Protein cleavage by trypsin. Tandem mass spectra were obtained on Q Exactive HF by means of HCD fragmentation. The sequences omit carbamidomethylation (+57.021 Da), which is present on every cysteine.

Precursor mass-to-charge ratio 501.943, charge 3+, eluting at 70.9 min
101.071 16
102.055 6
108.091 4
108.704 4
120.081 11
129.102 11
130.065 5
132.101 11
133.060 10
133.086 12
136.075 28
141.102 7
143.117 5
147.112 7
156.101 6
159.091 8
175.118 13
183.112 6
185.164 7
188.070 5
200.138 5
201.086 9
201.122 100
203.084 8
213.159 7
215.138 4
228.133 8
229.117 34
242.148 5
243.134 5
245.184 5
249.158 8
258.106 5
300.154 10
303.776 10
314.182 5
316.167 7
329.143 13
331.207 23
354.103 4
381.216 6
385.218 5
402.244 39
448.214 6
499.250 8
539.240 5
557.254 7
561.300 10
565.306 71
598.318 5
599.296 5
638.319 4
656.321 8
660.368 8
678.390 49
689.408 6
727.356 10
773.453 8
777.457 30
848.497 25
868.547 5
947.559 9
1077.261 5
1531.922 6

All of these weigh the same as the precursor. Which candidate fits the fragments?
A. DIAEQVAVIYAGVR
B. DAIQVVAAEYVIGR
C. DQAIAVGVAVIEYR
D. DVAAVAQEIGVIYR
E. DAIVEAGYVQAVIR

A, DIAEQVAVIYAGVR. Matched b and y ions by option: 13 for A, 2 for B, 3 for C, 1 for D and 5 for E.

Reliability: 0.99
Identified fragments: 175.118 [y1]; 331.207 [y3]; 402.244 [y4]; 565.306 [y5]; 678.390 [y6]; 777.457 [y7]; 848.497 [y8]; 947.559 [y9]; 229.117 [b2]; 300.154 [b3]; 557.254 [b5]; 656.321 [b6]; 727.356 [b7]; 314.182 [y3-NH3]; 385.218 [y4-NH3]; 539.240 [b5-H2O]; 201.122 [a2]; 185.164 [int(VI-CO)]; 200.138 [int(QV-CO)]; 201.086 [int(AE)]; 213.159 [int(VI)]; 228.133 [int(QV)]; 258.106 [int(EQ)]; 329.143 [int(AEQ)]; 101.071 [immonium Q]; 102.055 [immonium E]; 136.075 [immonium Y]